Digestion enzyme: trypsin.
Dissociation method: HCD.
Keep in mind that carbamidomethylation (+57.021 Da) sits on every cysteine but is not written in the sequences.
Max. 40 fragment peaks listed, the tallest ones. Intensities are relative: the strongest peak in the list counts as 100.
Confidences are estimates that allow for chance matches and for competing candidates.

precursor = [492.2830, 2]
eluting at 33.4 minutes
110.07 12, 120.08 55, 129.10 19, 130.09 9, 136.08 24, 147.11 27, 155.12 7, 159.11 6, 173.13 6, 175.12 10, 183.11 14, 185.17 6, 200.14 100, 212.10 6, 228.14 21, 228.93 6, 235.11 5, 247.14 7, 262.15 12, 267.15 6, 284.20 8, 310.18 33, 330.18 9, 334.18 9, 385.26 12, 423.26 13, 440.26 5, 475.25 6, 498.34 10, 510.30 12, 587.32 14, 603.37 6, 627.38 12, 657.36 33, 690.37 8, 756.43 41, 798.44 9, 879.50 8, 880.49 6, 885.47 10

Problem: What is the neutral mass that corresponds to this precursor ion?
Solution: Using (m/z − 1.00728) × 2, the mass is 982.551 Da.

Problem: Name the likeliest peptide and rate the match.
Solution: NLVFSLYK
Confidence: 99%
Other contenders: none close

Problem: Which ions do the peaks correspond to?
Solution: immonium F = 120.08; y(1)-H2O = 129.10; y(1)-NH3 = 130.09; immonium Y = 136.08; y(1) = 147.11; a(2) = 200.14; b(2) = 228.14; int FS = 235.11; int VF = 247.14; y(2) = 310.18; int VFS = 334.18; y(3) = 423.26; y(4) = 510.30; y(5) = 657.36; y(6) = 756.43

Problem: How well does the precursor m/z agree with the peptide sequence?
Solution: +2.7 ppm, based on a calculated m/z of 492.2817.